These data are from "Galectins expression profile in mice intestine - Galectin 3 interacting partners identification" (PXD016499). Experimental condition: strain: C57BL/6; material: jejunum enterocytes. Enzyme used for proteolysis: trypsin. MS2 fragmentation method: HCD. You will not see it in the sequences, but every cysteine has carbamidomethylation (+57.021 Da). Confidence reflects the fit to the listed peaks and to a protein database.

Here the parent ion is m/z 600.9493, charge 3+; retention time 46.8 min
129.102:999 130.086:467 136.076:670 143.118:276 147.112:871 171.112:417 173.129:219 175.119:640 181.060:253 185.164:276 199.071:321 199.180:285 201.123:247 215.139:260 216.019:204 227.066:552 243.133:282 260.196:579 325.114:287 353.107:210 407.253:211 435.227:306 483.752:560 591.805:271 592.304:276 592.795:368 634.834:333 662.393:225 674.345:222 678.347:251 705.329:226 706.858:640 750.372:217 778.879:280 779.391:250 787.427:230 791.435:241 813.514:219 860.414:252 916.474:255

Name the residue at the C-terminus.
Lysine (K)

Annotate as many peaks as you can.
y1+ = 147.112; y2+ = 260.196; y6+ = 662.393; y7+ = 791.435; y11++ = 634.834; y12++ = 678.347; y13++ = 706.858; y14++ = 750.372; y15++ = 778.879; y1-H2O+ = 129.102; y1-NH3+ = 130.086; b2-H2O+ = 227.066; Y immonium = 136.076

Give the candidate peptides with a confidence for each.
EDGSGSAYDKESMAIIK [99%]

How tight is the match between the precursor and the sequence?
Theory gives m/z 600.9489; the error is then +0.7 ppm.

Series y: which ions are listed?
y1, y2, y6, y7, y11, y12, y13, y14 and y15.